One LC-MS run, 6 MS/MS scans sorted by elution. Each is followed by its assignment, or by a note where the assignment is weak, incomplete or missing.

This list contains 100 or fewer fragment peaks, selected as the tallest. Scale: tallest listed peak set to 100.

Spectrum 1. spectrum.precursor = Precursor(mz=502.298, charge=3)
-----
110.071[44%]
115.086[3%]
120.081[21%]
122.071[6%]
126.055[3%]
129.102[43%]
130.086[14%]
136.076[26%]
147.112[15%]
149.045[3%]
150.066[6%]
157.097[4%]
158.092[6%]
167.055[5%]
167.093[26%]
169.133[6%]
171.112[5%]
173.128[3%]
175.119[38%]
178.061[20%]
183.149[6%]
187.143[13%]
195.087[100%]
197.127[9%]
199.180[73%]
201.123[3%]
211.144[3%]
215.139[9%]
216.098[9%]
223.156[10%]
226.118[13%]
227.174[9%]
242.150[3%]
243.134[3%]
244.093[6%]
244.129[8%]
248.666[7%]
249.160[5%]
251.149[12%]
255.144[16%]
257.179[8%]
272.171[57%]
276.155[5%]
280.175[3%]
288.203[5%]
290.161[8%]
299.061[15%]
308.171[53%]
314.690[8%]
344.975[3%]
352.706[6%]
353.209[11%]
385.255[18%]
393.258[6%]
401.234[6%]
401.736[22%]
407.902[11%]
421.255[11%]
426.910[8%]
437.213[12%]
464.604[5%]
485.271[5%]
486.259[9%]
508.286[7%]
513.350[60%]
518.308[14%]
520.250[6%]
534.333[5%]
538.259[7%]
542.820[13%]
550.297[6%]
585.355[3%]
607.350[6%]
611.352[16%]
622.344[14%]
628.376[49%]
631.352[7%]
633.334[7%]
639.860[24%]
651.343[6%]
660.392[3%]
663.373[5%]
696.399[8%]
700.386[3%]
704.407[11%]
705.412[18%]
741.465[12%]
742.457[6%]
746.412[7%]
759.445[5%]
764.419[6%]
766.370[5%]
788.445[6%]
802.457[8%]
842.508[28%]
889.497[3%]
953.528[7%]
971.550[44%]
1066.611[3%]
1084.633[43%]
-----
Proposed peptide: IIGHLETIDKIPR
Estimated probability: 75%
Other candidates: something else - 25%
Peak labels: 110.071 immonium H | 158.092 y1-NH3 | 167.093 internal GH-CO | 171.112 internal IG | 175.119 y1 | 183.149 internal IP-CO | 187.143 internal TI-CO | 195.087 internal GH | 197.127 internal TI-H2O | 199.180 a2 | 211.144 internal IP | 215.139 internal TI | 223.156 internal HL-CO | 227.174 b2 | 243.134 internal LE | 244.129 internal DK | 248.666 y4-NH3²⁺ | 251.149 internal HL | 255.144 y2-NH3 | 257.179 y4²⁺ | 272.171 y2 | 308.171 internal IGH | 314.690 y5²⁺ | 385.255 y3 | 393.258 a4 | 407.902 y10³⁺ | 421.255 b4 | 426.910 y11³⁺ | 437.213 internal GHLE | 464.604 y12³⁺ | 513.350 y4 | 542.820 y9²⁺ | 611.352 y10²⁺ | 628.376 y5 | 631.352 y11-NH3²⁺ | 639.860 y11²⁺ | 696.399 y12²⁺ | 741.465 y6 | 746.412 b7-H2O | 842.508 y7 | 971.550 y8 | 1084.633 y9

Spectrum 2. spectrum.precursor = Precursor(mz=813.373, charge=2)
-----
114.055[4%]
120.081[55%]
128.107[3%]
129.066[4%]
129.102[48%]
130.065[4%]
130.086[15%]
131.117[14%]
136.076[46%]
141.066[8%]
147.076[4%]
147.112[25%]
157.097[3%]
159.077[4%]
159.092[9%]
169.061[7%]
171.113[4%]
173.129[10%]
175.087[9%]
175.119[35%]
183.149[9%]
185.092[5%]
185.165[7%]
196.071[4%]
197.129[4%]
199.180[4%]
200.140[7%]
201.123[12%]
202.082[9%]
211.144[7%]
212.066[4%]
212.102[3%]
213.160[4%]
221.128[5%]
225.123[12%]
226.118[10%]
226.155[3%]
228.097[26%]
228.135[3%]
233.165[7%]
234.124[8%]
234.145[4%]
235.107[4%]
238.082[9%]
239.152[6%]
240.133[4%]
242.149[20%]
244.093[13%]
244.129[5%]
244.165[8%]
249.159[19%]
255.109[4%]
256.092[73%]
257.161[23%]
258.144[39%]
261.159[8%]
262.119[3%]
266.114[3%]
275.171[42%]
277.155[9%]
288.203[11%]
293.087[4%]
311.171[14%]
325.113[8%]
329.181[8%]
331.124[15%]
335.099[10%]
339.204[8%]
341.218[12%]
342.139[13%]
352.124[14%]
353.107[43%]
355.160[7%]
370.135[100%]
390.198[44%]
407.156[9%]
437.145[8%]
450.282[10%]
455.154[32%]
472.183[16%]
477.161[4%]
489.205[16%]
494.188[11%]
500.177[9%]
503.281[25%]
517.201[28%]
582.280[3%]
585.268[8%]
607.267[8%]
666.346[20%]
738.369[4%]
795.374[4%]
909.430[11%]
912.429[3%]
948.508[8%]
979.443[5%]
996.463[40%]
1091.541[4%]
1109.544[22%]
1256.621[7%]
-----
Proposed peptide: [Delta:H(2)C(2)]-DNNFLSNEYLDQK
Estimated probability: 65%
Other candidates: something else - 35%
Peak labels: 114.055 a1 | 120.081 immonium F | 129.102 y1-H2O | 130.086 y1-NH3 | 136.076 immonium Y | 147.112 y1 | 173.129 internal LS-CO | 201.123 internal LS | 202.082 internal SN | 228.097 a2 | 233.165 internal FL-CO | 234.124 internal NF-CO | 238.082 b2-H2O | 244.093 internal NE | 249.159 internal YL-CO | 256.092 b2 | 257.161 y2-H2O | 258.144 y2-NH3 | 261.159 internal FL | 262.119 internal NF | 275.171 y2 | 277.155 internal YL | 331.124 internal SNE | 342.139 a3 | 352.124 b3-H2O | 353.107 b3-NH3 | 370.135 b3 | 390.198 y3 | 407.156 internal NEY | 489.205 a4 | 494.188 internal SNEY | 500.177 b4-NH3 | 503.281 y4 | 517.201 b4 | 666.346 y5 | 909.430 y7 | 979.443 y8-NH3 | 996.463 y8 | 1091.541 y9-H2O | 1109.544 y9 | 1256.621 y10

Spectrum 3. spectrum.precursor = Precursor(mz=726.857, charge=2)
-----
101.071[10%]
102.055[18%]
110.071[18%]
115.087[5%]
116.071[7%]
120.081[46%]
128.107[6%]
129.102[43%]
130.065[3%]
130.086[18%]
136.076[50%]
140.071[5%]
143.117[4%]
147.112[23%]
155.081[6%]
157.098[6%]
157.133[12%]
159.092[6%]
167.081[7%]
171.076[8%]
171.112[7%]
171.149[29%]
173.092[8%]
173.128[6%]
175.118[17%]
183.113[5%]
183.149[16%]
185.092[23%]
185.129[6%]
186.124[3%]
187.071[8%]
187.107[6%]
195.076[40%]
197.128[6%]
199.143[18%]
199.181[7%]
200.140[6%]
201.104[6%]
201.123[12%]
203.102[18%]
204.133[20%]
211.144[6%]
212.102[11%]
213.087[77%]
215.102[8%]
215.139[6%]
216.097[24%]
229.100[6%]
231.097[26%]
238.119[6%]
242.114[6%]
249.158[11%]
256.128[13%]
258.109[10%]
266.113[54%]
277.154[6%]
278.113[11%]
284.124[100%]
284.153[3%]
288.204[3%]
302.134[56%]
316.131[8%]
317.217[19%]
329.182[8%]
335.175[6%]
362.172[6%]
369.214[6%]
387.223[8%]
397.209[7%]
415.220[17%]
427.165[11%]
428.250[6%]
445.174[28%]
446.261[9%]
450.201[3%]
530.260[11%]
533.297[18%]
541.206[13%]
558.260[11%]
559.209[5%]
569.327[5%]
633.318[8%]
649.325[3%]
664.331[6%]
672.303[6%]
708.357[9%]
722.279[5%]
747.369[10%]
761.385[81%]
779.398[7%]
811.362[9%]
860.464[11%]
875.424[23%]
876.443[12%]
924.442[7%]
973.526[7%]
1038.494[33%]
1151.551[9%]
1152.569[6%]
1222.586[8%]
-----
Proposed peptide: [Acetyl]-STAIYNPMSEIGK
Estimated probability: 90%
Peak labels: 102.055 a1 | 129.102 y1-H2O | 130.086 y1-NH3 | 136.076 immonium Y | 143.117 internal IG-CO | 147.112 y1 | 155.081 internal TA-H2O | 157.133 internal AI-CO | 171.112 internal IG | 173.092 internal TA | 185.129 internal AI | 186.124 y2-H2O | 187.107 y2-NH3 | 201.104 internal PM-CO | 203.102 a2 | 204.133 y2 | 212.102 internal NP | 213.087 b2-H2O | 229.100 internal PM | 231.097 b2 | 249.158 internal IY-CO | 277.154 internal IY | 278.113 internal YN | 284.124 b3-H2O | 302.134 b3 | 316.131 internal PMS | 317.217 y3 | 387.223 a4 | 397.209 b4-H2O | 415.220 b4 | 428.250 y4-H2O | 445.174 internal PMSE | 446.261 y4 | 533.297 y5 | 558.260 internal PMSEI | 664.331 y6 | 761.385 y7 | 875.424 y8 | 1038.494 y9

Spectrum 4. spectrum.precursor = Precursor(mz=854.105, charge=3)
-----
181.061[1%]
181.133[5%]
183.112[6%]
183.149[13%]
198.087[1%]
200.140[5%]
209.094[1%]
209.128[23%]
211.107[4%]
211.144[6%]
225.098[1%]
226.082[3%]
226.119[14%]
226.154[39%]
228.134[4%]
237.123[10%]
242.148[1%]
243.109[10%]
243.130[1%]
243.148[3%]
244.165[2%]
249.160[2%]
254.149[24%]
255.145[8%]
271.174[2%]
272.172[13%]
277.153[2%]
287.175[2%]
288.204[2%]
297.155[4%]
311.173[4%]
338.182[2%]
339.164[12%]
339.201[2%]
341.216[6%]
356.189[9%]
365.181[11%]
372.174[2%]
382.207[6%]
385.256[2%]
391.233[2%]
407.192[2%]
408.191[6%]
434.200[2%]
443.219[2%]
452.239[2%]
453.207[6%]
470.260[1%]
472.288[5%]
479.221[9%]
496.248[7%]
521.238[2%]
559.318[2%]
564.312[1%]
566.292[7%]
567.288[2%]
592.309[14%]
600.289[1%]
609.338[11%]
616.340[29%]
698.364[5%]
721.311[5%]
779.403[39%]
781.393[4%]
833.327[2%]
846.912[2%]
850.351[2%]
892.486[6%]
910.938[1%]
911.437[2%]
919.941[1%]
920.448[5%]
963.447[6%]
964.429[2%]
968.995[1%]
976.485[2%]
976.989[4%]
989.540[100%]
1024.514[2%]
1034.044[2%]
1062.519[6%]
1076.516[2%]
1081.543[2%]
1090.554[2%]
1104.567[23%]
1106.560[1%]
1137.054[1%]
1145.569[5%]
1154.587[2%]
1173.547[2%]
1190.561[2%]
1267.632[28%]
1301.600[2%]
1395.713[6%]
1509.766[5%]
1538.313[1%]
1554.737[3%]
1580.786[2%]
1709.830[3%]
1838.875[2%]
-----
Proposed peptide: [Delta:H(2)C(2)]-QVQNLLEEANKYDPIYGSSLPR
Estimated probability: 70%
Other candidates: something else - 30%
Peak labels: 183.149 internal PI-CO | 211.144 internal PI | 226.154 a2 | 228.134 y4-NH3²⁺ | 237.123 b2-NH3 | 243.109 internal QN | 249.160 internal IY-CO | 254.149 b2 | 255.145 y2-NH3 | 272.172 y2 | 277.153 internal IY | 341.216 internal NLL | 356.189 internal QNL | 365.181 b3-NH3 | 372.174 internal LEE | 382.207 b3 | 385.256 y3 | 407.192 internal KYD | 470.260 internal NLLE | 472.288 y4 | 479.221 b4-NH3 | 496.248 b4 | 559.318 y5 | 592.309 b5-NH3 | 609.338 b5 | 616.340 y6 | 698.364 y12²⁺ | 779.403 y7 | 846.912 y15-NH3²⁺ | 892.486 y8 | 910.938 y16-H2O²⁺ | 911.437 y16-NH3²⁺ | 919.941 y16²⁺ | 976.485 y17²⁺ | 976.989 y17²⁺+i | 989.540 y9 | 1024.514 y18-NH3²⁺ | 1081.543 y19-NH3²⁺ | 1104.567 y10 | 1145.569 y20-NH3²⁺ | 1267.632 y11 | 1395.713 y12 | 1509.766 y13 | 1554.737 b13-NH3 | 1580.786 y14 | 1709.830 y15 | 1838.875 y16

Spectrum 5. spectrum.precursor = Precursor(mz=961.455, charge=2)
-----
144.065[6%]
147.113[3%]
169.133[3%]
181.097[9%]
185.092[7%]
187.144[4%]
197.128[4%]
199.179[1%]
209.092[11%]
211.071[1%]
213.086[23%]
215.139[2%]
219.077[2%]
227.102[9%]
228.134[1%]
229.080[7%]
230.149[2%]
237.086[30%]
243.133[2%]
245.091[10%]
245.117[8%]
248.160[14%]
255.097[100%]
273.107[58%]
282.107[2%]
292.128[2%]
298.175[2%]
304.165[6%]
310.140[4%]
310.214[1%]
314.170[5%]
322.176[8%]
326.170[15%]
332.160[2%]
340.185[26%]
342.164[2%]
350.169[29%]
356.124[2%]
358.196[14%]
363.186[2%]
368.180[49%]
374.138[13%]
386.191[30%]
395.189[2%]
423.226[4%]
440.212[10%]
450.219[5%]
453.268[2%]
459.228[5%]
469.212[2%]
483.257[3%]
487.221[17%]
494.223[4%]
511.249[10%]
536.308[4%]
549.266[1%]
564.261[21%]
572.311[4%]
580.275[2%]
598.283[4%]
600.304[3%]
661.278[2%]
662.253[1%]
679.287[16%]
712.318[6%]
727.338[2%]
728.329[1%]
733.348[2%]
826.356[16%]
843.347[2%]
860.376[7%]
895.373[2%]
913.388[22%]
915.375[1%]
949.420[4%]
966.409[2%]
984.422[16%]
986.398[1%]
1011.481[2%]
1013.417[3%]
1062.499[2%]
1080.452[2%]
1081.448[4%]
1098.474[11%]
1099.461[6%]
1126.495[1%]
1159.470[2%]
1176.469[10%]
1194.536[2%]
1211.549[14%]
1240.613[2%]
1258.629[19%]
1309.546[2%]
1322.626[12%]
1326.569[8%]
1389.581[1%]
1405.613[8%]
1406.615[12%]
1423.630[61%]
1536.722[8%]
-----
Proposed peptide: [Acetyl]-ETILPDLNASFDNSDTK
Estimated probability: 90%
Peak labels: 144.065 a1 | 147.113 y1 | 185.092 internal PD-CO | 187.144 internal TI-CO | 197.128 internal TI-H2O | 213.086 internal PD | 215.139 internal TI | 228.134 internal LN | 230.149 y2-H2O | 248.160 y2 | 255.097 b2-H2O | 273.107 b2 | 326.170 internal LPD | 358.196 a3 | 363.186 y3 | 368.180 b3-H2O | 386.191 b3 | 440.212 internal PDLN | 450.219 y4 | 511.249 internal PDLNA | 564.261 y5 | 598.283 internal PDLNAS | 661.278 y6-H2O | 679.287 y6 | 712.318 y13²⁺ | 826.356 y7 | 895.373 y8-H2O | 913.388 y8 | 966.409 y9-H2O | 984.422 y9 | 1080.452 y10-H2O | 1081.448 y10-NH3 | 1098.474 y10 | 1194.536 y11-NH3 | 1211.549 y11 | 1309.546 y12-NH3 | 1326.569 y12 | 1405.613 y13-H2O | 1406.615 y13-NH3 | 1423.630 y13 | 1536.722 y14

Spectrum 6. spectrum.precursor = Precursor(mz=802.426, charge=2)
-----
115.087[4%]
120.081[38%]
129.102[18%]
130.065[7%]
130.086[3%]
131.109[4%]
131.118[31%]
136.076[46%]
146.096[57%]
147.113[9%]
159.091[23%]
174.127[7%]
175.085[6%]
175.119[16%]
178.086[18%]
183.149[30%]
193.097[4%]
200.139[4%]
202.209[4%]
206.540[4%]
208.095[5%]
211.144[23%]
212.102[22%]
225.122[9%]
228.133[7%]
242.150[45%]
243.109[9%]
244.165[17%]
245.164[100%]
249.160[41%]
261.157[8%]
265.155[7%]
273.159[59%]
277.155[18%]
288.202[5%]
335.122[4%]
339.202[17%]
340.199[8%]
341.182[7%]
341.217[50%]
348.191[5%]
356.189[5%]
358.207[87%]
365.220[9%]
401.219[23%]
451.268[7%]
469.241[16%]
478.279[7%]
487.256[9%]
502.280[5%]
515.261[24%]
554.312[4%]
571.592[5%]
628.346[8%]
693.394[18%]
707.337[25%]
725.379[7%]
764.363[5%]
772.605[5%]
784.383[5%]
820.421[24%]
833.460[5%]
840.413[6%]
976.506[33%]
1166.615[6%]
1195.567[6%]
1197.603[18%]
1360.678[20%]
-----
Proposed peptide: [Delta:H(2)C(2)]-VFQNLGVIGYEPNK
Estimated probability: 90%
Peak labels: 120.081 immonium F | 129.102 y1-H2O | 130.086 y1-NH3 | 136.076 immonium Y | 147.113 y1 | 200.139 internal NL-CO | 212.102 internal PN | 228.133 internal NL | 243.109 internal QN | 245.164 a2 | 261.157 y2 | 273.159 b2 | 340.199 y3-H2O | 341.182 y3-NH3 | 358.207 y3 | 401.219 b3 | 469.241 y4-H2O | 487.256 y4 | 515.261 b4 | 628.346 b5 | 707.337 y6 | 820.421 y7 | 976.506 y9

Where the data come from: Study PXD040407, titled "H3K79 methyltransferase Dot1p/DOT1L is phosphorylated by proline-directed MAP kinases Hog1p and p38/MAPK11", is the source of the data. This sample is of Saccharomyces cerevisiae origin. Recorded for this sample: material: purified Dot1p protein (gel band). The digest was prepared with trypsin. Spectra were acquired on Q Exactive HF.